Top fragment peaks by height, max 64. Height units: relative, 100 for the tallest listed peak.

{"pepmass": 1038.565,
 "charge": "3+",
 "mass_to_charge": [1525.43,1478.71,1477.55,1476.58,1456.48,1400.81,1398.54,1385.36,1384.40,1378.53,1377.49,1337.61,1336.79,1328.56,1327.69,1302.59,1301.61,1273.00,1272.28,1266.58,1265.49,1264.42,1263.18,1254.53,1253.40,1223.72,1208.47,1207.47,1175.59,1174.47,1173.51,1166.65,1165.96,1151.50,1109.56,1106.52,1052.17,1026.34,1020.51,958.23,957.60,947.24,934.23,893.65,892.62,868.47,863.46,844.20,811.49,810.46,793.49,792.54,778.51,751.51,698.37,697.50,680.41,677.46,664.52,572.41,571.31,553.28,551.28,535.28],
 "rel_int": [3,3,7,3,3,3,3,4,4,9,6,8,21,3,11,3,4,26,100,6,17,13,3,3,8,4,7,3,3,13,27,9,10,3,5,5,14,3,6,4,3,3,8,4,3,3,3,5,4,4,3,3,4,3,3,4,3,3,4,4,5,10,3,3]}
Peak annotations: {"y10+": 1173.51, "y11+": 1301.61, "y16++": 844.20, "y17++": 893.65, "y20++": 1052.17, "y21++": 1109.56, "y22++": 1165.96, "y23++": 1223.72, "y24++": 1272.28, "y25++": 1336.79, "y26++": 1400.81, "y26+++": 934.23, "b5+": 571.31, "b5-H2O+": 553.28, "y10+ isotope": 1174.47, "y11+ isotope": 1302.59}
Rank 1: ELAKEPDIDGFLVGGASLKPEFVEIVNAR (0.90)
Chemical formula: C141H225N35O44 | Calculated mass: 3112.6445 Da | Intensity explained: 49% | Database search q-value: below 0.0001 | Protein: Triosephosphate isomerase (BEMITA_LOCUS9604, A0A7S5HG25) | Residues: 218-246 | Organism: Bemisia tabaci | Neutral mass: 3112.673 Da | Order not fixed by the main ion series: E1-A3, G10-L12, G14-L18, P20-R29

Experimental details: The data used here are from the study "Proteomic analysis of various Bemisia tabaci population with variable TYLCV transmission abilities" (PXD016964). The biological material was derived from Bemisia tabaci. For digestion, trypsin was used. Acquisition was done on LTQ Orbitrap Velos. Expect fragment mass errors of up to 0.5 m/z.